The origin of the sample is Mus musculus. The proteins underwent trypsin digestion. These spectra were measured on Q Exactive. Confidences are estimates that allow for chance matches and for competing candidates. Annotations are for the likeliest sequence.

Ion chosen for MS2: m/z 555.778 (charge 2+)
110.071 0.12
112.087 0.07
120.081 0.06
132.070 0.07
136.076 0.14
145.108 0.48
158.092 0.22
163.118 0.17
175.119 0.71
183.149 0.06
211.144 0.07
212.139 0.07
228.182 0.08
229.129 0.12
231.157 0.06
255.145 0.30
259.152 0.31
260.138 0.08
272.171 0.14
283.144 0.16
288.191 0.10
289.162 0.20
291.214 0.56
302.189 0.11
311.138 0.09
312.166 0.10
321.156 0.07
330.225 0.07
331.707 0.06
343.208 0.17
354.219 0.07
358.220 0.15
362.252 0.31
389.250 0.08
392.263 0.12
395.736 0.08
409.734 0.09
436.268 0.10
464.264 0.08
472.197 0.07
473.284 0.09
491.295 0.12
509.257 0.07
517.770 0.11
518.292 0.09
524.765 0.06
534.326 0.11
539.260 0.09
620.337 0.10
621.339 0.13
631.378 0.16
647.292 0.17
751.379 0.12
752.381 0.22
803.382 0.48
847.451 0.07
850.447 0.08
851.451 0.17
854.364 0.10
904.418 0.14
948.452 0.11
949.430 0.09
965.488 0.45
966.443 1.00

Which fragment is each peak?
175.119 y1; 272.171 y2; 647.292 y6; 803.382 y8; 464.264 b3; 158.092 y1-NH3; 255.145 y2-NH3; 312.166 y3-NH3; 472.197 y4-NH3; 436.268 a3; 112.087 R-NH3 immonium; 136.076 Y immonium; 145.108 whole tag

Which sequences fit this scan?
[iTRAQ4plex]-YGVGTC[Carbamidomethyl]GPR
Match probability: 99%

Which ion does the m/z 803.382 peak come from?
mz=803.382; ion=y8; description=the last 8 residues (GVGTCGPR), charge 1+